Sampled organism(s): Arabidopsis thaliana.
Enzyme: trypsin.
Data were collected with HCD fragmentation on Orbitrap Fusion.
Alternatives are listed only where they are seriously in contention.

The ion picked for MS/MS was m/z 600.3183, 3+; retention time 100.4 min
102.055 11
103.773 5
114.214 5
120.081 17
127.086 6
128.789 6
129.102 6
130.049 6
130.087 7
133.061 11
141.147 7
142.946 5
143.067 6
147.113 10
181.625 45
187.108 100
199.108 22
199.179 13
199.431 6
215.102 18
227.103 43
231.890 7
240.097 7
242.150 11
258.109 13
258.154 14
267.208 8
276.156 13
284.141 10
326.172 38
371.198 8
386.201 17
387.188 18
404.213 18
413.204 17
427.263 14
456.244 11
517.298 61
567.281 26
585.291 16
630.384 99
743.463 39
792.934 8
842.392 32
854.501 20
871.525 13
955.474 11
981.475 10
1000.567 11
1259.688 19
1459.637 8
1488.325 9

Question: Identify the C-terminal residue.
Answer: K = lysine.

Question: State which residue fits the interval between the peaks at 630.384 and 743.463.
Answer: The difference is 113.079, which corresponds to leucine or isoleucine (L/I), residue mass 113.084.

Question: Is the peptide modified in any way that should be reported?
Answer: Nope.

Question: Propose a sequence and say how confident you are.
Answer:
1) DVPEVSATEQIILQEK [near certain, 99%]

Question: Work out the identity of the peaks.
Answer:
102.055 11 immonium E
103.773 5 unknown
114.214 5 unknown
120.081 17 unknown
127.086 6 unknown
128.789 6 unknown
129.102 6 y1-H2O
130.049 6 unknown
130.087 7 y1-NH3
133.061 11 unknown
141.147 7 unknown
142.946 5 unknown
143.067 6 unknown
147.113 10 y1
181.625 45 unknown
187.108 100 a2
199.108 22 internal-PE-CO
199.179 13 unknown
199.431 6 unknown
215.102 18 b2
227.103 43 internal-PE
231.890 7 unknown
240.097 7 internal-EQ-H2O
242.150 11 internal-QI
258.109 13 internal-EQ
258.154 14 unknown
267.208 8 unknown
276.156 13 y2
284.141 10 unknown
326.172 38 internal-VPE
371.198 8 unknown
386.201 17 y3-H2O
387.188 18 y3-NH3
404.213 18 y3
413.204 17 internal-PEVS
427.263 14 y7-H2O²⁺
456.244 11 unknown
517.298 61 y4
567.281 26 unknown
585.291 16 internal-PEVSAT
630.384 99 y5
743.463 39 y6
792.934 8 y14²⁺
842.392 32 unknown
854.501 20 y7-NH3
871.525 13 y7
955.474 11 unknown
981.475 10 unknown
1000.567 11 y8
1259.688 19 y11
1459.637 8 unknown
1488.325 9 unknown

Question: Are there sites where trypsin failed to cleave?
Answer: Missed cleavages: none.

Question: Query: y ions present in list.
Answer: y1, y2, y3, y4, y5, y6, y7, y8, y11 and y14.

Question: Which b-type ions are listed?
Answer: b2.